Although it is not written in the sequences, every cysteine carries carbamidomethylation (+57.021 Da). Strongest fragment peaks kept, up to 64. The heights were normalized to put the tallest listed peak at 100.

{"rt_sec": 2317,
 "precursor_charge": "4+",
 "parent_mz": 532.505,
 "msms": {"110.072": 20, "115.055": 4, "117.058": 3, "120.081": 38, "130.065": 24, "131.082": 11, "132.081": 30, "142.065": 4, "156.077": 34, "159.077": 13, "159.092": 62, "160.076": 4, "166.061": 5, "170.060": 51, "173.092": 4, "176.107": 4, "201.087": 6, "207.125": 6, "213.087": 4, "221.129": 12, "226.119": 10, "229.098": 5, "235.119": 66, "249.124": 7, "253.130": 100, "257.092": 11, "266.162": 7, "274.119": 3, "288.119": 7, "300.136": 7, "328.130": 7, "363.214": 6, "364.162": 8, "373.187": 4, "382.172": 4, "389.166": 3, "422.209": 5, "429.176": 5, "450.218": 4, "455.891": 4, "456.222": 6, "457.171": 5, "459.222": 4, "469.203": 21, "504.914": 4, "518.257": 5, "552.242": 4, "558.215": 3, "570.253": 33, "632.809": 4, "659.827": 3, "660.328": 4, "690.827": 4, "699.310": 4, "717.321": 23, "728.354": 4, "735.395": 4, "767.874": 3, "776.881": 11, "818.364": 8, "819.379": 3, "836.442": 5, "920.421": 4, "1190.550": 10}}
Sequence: WSAETPHKPQFTFTSEPH
Estimated confidence: near certain
Modified residues: none; Formula: C98H135N25O29; Monoisotopic mass: 2125.9858 Da; Precursor neutral mass: 2125.991 Da; Stretches of unproven order: W1-S2, A3-T5, P9-F11
Peak identities: 156.08: y(1); 253.13: y(2); 382.17: y(3); 469.20: y(4); 570.25: y(5); 717.32: y(6); 818.36: y(7); 1190.55: y(10); 659.83: y(11)^2+; 728.35: y(12)^2+; 776.88: y(13)^2+; 518.26: y(13)^3+; 274.12: b(2); 235.12: y(2)-18; 364.16: y(3)-18; 552.24: y(5)-18; 699.31: y(6)-18; 767.87: y(13)-18^2+; 920.42: b(8)-17; 131.08: internal-SA-28; 159.08: internal-SA; 173.09: internal-AE-28; 201.09: internal-AE; 221.13: internal-FT-28; 226.12: internal-PQ; 249.12: internal-FT; 266.16: internal-HK; 288.12: internal-SAE; 363.21: internal-PHK; 373.19: internal-PQF; 389.17: internal-SAET; 735.40: internal-PHKPQF; 110.07: immonium H; 120.08: immonium F; 159.09: immonium W; 660.33: y(11)^2+ 13C

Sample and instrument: Biological source: Homo sapiens. Peptides were fragmented with HCD.